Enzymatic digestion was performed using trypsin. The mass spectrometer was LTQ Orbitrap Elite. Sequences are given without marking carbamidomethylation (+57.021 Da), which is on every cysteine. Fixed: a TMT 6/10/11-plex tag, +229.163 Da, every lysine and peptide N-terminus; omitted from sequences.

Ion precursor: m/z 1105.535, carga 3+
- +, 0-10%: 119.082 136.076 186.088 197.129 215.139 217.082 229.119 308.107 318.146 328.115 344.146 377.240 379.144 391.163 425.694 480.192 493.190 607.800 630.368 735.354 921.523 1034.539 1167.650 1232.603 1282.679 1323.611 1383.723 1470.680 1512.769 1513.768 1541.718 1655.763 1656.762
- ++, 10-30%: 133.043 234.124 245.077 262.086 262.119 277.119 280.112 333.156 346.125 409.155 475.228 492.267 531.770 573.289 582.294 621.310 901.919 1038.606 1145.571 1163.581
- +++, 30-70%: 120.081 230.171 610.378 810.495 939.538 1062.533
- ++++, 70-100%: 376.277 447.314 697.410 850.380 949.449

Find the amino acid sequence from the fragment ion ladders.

The precursor at m/z 1105.535 with charge 3+ has a neutral mass of 3313.583 Da.

The y-ion series, read from the C-terminus, with a start of 19.018 (water plus a proton):
y1 376.277: +357.259 = K(+229.16)
y2 447.314: +71.037 = A
y3 610.378: +163.064 = Y
y4 697.410: +87.032 = S
y5 810.495: +113.085 = L/I
y6 939.538: +129.043 = E
y7 1038.606: +99.068 = V
y8 1167.650: +129.044 = E
y9 1282.679: +115.029 = D
y10 1383.723: +101.044 = T
y11 1512.769: +129.046 = E
Whole peptide (MH+) minus the last y ion: 1801.82 = a stretch that the mass alone does not identify

b ions read from the N-terminal end; the starting point is a proton (1.007):
b1 377.240: +376.233 = F with the terminal +229.16
b2 492.267: +115.027 = D
b3 621.310: +129.043 = E
b4 735.354: +114.044 = N
b5 850.380: +115.026 = D
b6 949.449: +99.069 = V
b7 1062.533: +113.084 = L/I
b8 1163.581: +101.048 = T
b9 1323.611: +160.030 = C(+57.02)
b10 1470.680: +147.069 = F
b11 1541.718: +71.038 = A
b12 1655.763: +114.045 = N

From b 1655.763, y 1512.769 and the neutral mass: 147.07 = F

This spectrum was matched to FDENDVITCFANFETDEVELSYAK, which has a computed mass of 3313.574 Da. The steps do not tell L from I, so the letters chosen there are not shown by the ladders.

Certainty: 0.99
Identified fragments:
- imm. F, 120.081
- imm. C(cam), 133.043
- imm. Y, 136.076
- int AN, 186.088
- int IT-H2O, 197.129
- int IT, 215.139
- int TD, 217.082
- int EV, 229.119
- cleaved tag, 230.171
- int NF-CO, 234.124
- int DE, 245.077
- int TC, 262.086
- int NF, 262.119
- int FE, 277.119
- int CF-CO, 280.112
- int CF, 308.107
- int ETD-H2O, 328.115
- int FAN, 333.156
- int DEV, 344.146
- int ETD, 346.125
- y1, 376.277
- b1, 377.240
- int CFA, 379.144
- int NFE, 391.163
- int TCF, 409.155
- y2, 447.314
- int TCFA, 480.192
- b2, 492.267
- int CFAN, 493.190
- y3, 610.378
- b3, 621.310
- y4, 697.410
- b4, 735.354
- y5, 810.495
- b5, 850.380
- y6-H2O, 921.523
- y6, 939.538
- b6, 949.449
- a7, 1034.539
- y7, 1038.606
- b7, 1062.533
- b8-H2O, 1145.571
- b8, 1163.581
- y8, 1167.650
- y9, 1282.679
- b9, 1323.611
- y10, 1383.723
- b10, 1470.680
- y11, 1512.769
- y11 13C, 1513.768
- b11, 1541.718
- b12, 1655.763
- b12 13C, 1656.762